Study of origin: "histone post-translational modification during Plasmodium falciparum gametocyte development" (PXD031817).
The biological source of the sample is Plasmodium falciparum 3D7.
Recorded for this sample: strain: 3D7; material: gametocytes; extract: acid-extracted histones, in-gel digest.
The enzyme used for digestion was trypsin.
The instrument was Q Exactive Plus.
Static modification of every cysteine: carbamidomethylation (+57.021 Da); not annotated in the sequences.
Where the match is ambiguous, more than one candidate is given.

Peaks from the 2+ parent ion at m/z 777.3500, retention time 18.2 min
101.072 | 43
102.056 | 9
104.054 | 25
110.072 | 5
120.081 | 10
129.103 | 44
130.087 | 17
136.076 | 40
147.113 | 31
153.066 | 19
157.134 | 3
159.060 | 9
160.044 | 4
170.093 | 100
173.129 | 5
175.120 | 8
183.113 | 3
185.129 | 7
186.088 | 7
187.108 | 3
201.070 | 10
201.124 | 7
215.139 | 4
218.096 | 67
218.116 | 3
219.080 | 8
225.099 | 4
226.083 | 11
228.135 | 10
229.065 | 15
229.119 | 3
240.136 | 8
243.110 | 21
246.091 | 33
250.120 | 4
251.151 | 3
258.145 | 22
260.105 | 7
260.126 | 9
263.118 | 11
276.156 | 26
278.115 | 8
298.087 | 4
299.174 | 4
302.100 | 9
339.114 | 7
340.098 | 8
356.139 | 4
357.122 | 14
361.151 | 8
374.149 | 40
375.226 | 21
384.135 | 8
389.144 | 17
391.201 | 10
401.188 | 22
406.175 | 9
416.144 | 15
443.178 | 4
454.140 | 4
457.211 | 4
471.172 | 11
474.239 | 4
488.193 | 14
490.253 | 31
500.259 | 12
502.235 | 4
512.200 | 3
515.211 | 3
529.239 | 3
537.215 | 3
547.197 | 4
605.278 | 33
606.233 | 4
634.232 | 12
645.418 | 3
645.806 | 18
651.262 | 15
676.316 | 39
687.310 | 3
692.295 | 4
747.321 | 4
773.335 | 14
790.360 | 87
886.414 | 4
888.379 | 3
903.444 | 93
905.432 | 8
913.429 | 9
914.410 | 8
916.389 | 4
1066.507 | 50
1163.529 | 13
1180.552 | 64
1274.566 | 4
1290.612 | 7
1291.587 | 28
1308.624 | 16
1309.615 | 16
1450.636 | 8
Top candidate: NMQNYLNADDVEK
P(correct): 0.99
Share of listed intensity explained: 70%
Bonds covered: 11 of 12
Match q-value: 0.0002
Precursor neutral mass: 1552.685 Da
Fragment matches: y8 903.444; y7 790.360; a2 218.096; y10 1180.552; y9 1066.507; y1-H2O 129.103; imm. Q 101.072; b3 374.149; imm. Y 136.076; y6 676.316; b2 246.091; y5 605.278; y4 490.253; y1 147.113; y11-NH3 1291.587; y2 276.156; imm. M 104.054; y2-H2O 258.145; y3 375.226; int. QN 243.110; y11-H2O^2 645.806; y1-NH3 130.087; b2-NH3 229.065; int. NADD 416.144; b5 651.262; y7-NH3 773.335; b4 488.193; b3-NH3 357.122; y10-NH3 1163.529; b5-NH3 634.232; int. NYL 391.201; int. LN 228.135; imm. E 102.056; int. QNY 406.175; int. ADD 302.100; int. NY 278.115; int. NA 186.088; int. VE-CO 201.124; int. MQ 260.105; b3-H2O 356.139; int. LNA 299.174; b6-NH3 747.321; y8-NH3 886.414; int. NY-CO 250.120; int. MQNY 537.215; int. VE 229.119